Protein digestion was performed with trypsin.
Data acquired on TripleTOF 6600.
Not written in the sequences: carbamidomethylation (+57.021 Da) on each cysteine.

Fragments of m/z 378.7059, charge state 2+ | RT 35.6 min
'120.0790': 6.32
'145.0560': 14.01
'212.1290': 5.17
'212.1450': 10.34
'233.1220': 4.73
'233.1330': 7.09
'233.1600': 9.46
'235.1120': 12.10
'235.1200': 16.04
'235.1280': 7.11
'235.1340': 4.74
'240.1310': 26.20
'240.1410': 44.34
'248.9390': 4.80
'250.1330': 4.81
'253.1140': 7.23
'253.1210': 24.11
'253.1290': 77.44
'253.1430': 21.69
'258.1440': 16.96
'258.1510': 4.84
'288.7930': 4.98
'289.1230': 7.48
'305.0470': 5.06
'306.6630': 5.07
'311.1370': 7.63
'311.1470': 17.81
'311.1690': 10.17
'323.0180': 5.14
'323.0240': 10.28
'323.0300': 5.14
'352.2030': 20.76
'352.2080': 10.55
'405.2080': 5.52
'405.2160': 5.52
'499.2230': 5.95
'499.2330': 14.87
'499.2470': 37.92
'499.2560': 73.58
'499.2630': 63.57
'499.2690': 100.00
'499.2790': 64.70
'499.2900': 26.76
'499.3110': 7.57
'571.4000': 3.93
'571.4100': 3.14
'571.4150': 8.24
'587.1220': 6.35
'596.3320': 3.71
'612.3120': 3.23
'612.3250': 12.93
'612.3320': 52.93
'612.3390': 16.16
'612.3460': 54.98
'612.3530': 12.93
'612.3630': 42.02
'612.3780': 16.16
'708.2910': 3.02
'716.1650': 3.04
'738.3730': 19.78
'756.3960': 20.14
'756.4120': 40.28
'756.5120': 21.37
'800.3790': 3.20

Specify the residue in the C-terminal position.
Histidine, symbol H.

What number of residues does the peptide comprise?
A total of 7 residues.

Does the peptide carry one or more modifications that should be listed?
No, none to report.

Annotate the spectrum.
253.1290 y_2 +PH; 352.2030 y_3 +V; 499.2690 y_4 +F; 250.1330 y_4²⁺; 612.3530 y_5 +I; 258.1440 b_3 +GSI; 405.2160 b_4 +F; 235.1200 y_2-H2O; 240.1310 b_3-H2O; 756.4120 parent; 120.0790 imm(F)

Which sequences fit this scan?
GSIFVPH
Estimated probability: 90%

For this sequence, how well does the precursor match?
The theoretical m/z is 378.7056, which gives an error of +0.8 ppm.